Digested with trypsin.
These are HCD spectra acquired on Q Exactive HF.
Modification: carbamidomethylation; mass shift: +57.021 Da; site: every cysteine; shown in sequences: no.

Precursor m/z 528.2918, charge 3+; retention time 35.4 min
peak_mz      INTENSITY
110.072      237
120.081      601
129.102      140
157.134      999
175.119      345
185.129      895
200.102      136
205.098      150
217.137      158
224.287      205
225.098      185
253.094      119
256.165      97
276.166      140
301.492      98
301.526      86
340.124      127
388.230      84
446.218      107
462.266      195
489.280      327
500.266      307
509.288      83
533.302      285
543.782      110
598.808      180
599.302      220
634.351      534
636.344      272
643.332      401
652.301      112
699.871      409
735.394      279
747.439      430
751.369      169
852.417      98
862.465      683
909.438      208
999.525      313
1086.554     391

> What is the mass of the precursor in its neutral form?
Using (m/z − 1.00728) × 3, the mass is 1581.854 Da.

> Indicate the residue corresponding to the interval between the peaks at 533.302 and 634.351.
The distance between the peaks is 101.049, which fits the residue mass of threonine (T), 101.048.

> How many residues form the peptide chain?
Its length is 15 residues.

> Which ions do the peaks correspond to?
  110.07 immonium H
  157.13 a2
  175.12 y1
  185.13 b2
  200.10 AQ internal
  225.10 SH internal
  253.09 HD internal
  256.17 ALA internal
  276.17 y2
  340.12 SHD internal
  462.27 y4
  500.27 y9²⁺
  533.30 y5
  543.78 y10²⁺
  598.81 y11-H2O²⁺
  599.30 y11-NH3²⁺
  634.35 y6
  643.33 y12²⁺
  699.87 y13²⁺
  735.39 y14²⁺
  747.44 y7
  862.47 y8
  999.53 y9
  1086.55 y10

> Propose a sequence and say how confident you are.
LALAQSHDITASVTR (confident)
Apparently also in the isolation window: FGTDFTAAAR (2+, m/z 528.76): b2 205.10, y4 388.23, y5 489.28, y6 636.34, y7 751.37, y8 852.42, y9 909.44